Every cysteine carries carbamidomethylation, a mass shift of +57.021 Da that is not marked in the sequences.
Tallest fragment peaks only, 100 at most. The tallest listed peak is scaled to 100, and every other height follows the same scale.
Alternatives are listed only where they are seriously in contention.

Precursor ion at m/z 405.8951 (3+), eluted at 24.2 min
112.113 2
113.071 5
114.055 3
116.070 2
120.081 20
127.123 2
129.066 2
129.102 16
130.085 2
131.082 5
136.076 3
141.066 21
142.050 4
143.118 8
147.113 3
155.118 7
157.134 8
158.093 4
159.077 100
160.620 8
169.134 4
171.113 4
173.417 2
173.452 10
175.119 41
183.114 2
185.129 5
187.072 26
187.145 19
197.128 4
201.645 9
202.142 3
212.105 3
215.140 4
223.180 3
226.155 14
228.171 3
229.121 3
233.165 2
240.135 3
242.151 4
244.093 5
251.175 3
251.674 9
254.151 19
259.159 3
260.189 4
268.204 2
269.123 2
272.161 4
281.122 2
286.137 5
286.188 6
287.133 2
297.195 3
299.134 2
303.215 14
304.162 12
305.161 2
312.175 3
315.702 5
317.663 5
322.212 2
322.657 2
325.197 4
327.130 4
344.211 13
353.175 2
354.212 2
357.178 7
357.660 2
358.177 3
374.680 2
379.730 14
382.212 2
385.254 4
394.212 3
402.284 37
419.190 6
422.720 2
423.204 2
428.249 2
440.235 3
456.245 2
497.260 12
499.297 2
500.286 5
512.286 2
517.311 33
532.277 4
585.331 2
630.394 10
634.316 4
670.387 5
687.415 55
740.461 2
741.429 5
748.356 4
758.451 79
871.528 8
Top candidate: DAGTIAGLDVKR - secure
Formula: C51H90N16O18
Calculated mass: 1214.6619 Da
Precursor error: +1.3 ppm
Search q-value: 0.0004
Protein: Chaperone protein DnaK (dnaK, Q8RH05)
Order taken from the database: D1-A2, T4-I5
Matched peaks:
129.066: internal-AG
143.118: internal-GL-CO
157.134: internal-IA-CO
158.093: y1-NH3
159.077: a2
171.113: internal-GL
175.119: y1
185.129: internal-IA
187.072: b2
187.145: internal-TI-CO
197.128: internal-TI-H2O
201.645: y3²⁺
215.140: internal-TI
228.171: internal-VK
242.151: internal-IAG
244.093: b3
254.151: internal-GTI-H2O
259.159: y4²⁺
272.161: internal-GTI
286.188: y2-NH3
303.215: y2
315.702: y5²⁺
327.130: b4-H2O
344.211: y6²⁺
357.178: internal-AGLD
379.730: y7²⁺
385.254: y3-NH3
402.284: y3
499.297: y4-H2O
500.286: y4-NH3
517.311: y4
630.394: y5
670.387: y6-NH3
687.415: y6
741.429: y7-NH3
758.451: y7

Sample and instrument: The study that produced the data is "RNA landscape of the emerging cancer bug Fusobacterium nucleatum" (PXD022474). Source organism: Fusobacterium nucleatum subsp. nucleatum ATCC 23726. Experimental condition: strain: ATCC 23726. Peptides were produced with trypsin as the protease. The spectra come from Orbitrap Fusion, and fragmentation was by HCD.